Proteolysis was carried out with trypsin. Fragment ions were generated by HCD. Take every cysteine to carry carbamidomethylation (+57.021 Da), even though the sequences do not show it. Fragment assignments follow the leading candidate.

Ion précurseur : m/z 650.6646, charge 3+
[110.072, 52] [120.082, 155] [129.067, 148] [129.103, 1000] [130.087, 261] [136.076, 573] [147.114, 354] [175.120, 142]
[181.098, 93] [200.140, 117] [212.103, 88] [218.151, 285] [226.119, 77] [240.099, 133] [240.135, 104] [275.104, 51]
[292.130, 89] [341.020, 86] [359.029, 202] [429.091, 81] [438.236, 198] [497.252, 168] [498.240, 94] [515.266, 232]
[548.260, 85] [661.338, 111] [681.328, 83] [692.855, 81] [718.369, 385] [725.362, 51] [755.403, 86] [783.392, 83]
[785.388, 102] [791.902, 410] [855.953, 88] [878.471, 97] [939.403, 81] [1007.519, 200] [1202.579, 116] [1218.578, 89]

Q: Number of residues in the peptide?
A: 16 amino acid residues.

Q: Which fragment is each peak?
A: 129.103 -> y1-18, 136.076 -> immonium Y, 791.902 -> y13^2, 718.369 -> y12^2, 147.114 -> y1, 218.151 -> y2, 130.087 -> y1-17, 515.266 -> b4, 438.236 -> y4, 497.252 -> b4-18, 120.082 -> immonium F, 240.099 -> b2, 200.140 -> y2-18, 661.338 -> y11^2, 785.388 -> b13^2, 498.240 -> b4-17, 292.130 -> internal-GYA, 212.103 -> a2, 855.953 -> y14^2, 548.260 -> y9^2, 783.392 -> y13-17^2, 681.328 -> y6, 939.403 -> y8, 725.362 -> b6-17

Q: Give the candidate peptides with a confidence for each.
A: (pyro)-QQKFNLLREENEGYAK (high)

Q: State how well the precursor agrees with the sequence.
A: The theoretical value, m/z 650.6620, yields a relative error of +3.9 ppm.

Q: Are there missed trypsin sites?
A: 2 altogether: after K3 and R8.